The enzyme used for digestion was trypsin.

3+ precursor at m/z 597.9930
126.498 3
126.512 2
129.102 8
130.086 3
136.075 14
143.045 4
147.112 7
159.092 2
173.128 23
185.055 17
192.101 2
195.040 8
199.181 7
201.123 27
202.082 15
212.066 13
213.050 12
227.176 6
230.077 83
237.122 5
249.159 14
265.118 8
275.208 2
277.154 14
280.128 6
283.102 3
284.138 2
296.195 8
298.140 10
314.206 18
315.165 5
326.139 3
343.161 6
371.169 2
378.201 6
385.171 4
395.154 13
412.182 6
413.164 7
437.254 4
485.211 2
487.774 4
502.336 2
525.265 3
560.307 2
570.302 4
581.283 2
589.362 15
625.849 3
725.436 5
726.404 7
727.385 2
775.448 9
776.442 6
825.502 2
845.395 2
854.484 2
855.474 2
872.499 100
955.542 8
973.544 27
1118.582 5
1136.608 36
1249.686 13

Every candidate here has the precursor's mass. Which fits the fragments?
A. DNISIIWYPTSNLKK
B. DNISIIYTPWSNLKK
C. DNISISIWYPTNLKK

B
Matched b and y ions: 8 for A, 11 for B and 6 for C.

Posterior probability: 99%
Peak identities:
* 129.102 = y_1-H2O+
* 130.086 = y_1-NH3+
* 136.075 = immonium Y
* 147.112 = y_1+
* 159.092 = immonium W
* 173.128 = internal IS-CO
* 199.181 = internal II-CO
* 201.123 = internal IS
* 202.082 = a_2+
* 212.066 = b_2-H2O+
* 213.050 = b_2-NH3+
* 227.176 = internal II
* 230.077 = b_2+
* 237.122 = internal YT-CO
* 249.159 = internal IY-CO
* 265.118 = internal YT
* 275.208 = y_2+
* 277.154 = internal IY
* 284.138 = internal PW
* 296.195 = internal ISI-H2O
* 314.206 = internal ISI
* 315.165 = a_3+
* 326.139 = b_3-NH3+
* 343.161 = b_3+
* 371.169 = internal PWS
* 378.201 = internal IYT
* 412.182 = b_4-H2O+
* 413.164 = b_4-NH3+
* 485.211 = internal PWSN
* 502.336 = y_4+
* 525.265 = b_5-H2O+
* 589.362 = y_5+
* 775.448 = y_6+
* 854.484 = y_7-H2O+
* 855.474 = y_7-NH3+
* 872.499 = y_7+
* 955.542 = y_8-H2O+
* 973.544 = y_8+
* 1136.608 = y_9+
* 1249.686 = y_10+